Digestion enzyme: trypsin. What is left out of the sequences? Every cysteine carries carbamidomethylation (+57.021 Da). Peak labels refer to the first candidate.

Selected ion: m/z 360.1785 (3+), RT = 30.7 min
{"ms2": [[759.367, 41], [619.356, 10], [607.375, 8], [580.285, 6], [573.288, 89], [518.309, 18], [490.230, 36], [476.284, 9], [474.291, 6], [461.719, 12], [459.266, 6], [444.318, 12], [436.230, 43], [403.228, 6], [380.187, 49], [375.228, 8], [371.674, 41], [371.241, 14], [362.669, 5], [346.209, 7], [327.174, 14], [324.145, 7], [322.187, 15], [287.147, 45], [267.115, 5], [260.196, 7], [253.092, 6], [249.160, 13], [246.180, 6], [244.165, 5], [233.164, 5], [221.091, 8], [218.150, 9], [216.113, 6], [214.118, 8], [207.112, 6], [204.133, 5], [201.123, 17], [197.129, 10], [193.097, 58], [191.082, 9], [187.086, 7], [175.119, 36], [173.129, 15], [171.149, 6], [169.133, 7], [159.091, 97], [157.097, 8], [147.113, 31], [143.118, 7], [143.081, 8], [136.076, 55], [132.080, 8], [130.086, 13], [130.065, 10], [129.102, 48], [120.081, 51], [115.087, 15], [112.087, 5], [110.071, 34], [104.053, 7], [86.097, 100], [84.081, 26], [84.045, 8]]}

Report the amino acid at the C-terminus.
It is arginine (R).

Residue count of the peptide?
A total of 8 residues.

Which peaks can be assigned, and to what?
175.119	y1
322.187	y2
436.230	y3
573.288	y4
287.147	y4^2
759.367	y5
380.187	y5^2
461.719	y6^2
490.230	y7^2
157.097	b2
371.674	y5-NH3^2
129.102	a2
193.097	int(GY-CO)
221.091	int(GY)
324.145	int(WH)
110.071	H immonium
112.087	R-NH3 immonium
120.081	F immonium
136.076	Y immonium
159.091	W immonium

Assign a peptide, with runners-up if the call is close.
VGYWHNFR
Probability: 99%

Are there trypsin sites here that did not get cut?
None.

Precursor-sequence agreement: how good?
Theoretical m/z 360.1788; mass error -0.7 ppm.